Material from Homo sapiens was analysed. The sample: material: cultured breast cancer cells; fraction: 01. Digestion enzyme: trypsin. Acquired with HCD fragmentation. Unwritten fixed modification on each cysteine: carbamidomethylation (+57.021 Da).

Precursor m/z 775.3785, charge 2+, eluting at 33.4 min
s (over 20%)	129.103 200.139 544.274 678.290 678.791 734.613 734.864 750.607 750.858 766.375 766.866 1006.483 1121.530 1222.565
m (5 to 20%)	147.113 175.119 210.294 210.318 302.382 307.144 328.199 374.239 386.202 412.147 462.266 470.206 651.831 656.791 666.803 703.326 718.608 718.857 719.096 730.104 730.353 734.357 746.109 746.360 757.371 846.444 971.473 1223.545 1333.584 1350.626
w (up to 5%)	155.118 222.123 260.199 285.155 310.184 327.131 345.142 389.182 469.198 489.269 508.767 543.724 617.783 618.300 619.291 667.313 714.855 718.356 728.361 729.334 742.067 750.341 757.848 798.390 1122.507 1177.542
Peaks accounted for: [(147.113, "y1 +K"), (260.199, "y2 +L"), (374.239, "y3 +N"), (489.269, "y4 +D"), (618.300, "y5 +E"), (746.360, "y6 +Q"), (1006.483, "y8 +PY"), (1121.530, "y9 +D"), (1222.565, "y10 +T"), (1350.626, "y11 +Q"), (200.139, "b2 +AK"), (328.199, "b3 +Q"), (544.274, "b5 +TD"), (129.103, "y1-18"), (728.361, "y6-18"), (729.334, "y6-17"), (1333.584, "y11-17"), (666.803, "y11-18^2+"), (310.184, "b3-18"), (766.375, "p-18^2+"), (766.866, "p-17^2+"), (327.131, "int(QTD-18)"), (345.142, "int(QTD)"), (389.182, "int(PYQ)")]
Candidates:
1. AKQTDPYQEDNLK - confident
Chemical formula: C66H104N18O25
Precursor error: +0.3 ppm
Backbone bonds with an ion: 10 of 12
Protein's organism: Homo sapiens
Precursor neutral mass: 1548.742 Da